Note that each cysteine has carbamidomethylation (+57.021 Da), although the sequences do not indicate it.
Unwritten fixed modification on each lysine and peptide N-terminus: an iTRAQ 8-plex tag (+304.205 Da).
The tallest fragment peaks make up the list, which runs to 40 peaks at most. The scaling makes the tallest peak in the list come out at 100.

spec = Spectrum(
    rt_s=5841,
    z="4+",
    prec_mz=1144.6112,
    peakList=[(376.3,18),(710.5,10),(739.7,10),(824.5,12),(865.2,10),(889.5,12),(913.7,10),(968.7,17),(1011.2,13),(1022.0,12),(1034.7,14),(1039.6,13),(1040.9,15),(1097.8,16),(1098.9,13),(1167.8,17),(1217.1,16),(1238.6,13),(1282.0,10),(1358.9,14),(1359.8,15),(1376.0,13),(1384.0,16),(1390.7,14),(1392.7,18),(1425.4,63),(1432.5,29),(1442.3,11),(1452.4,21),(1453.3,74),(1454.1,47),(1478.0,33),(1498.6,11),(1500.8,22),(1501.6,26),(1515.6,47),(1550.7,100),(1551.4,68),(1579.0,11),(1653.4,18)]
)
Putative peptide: AVITSLLDQIPEM(+15.99)FADTRETETVFAPVIQAGM(+15.99)EALK, tentative, 60%
Precursor neutral mass: 4574.416 Da
Matched peaks: b1 = 376.3, b6 = 889.5, y6 = 968.7, y7 = 1039.6, y8 = 1167.8, b10 = 1358.9, b10+i = 1359.8, b23-H2O(2+) = 1432.5, b25(2+) = 1550.7

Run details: Species of origin: Rattus rattus. The protein sample was treated with trypsin for digestion. Instrument: LTQ Orbitrap Velos (fragmentation by CID). MS2 resolution: low (0.5 m/z tolerance).